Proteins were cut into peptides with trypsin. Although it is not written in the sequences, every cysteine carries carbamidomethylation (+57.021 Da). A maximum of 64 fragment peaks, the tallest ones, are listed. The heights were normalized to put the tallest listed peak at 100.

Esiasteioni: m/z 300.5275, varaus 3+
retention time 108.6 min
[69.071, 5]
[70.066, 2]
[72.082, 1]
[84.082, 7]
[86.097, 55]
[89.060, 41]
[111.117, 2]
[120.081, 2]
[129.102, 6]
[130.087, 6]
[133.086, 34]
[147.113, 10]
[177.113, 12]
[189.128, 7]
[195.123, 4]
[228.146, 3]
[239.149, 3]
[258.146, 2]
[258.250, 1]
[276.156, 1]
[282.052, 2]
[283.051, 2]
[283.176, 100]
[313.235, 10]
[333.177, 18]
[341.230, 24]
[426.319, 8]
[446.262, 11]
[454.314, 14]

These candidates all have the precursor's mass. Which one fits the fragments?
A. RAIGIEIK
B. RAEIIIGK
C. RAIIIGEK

(C)
Compare the matched b and y ions: 4 for A, 2 for B and 7 for C.

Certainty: very strong
Peak assignments: 84.082: K-NH3 immonium; 86.097: L/I immonium; 129.102: y1-H2O; 130.087: y1-NH3; 147.113: y1; 228.146: b2; 258.146: y2-H2O; 276.156: y2; 313.235: a3; 333.177: y3; 341.230: b3; 426.319: a4; 446.262: y4; 454.314: b4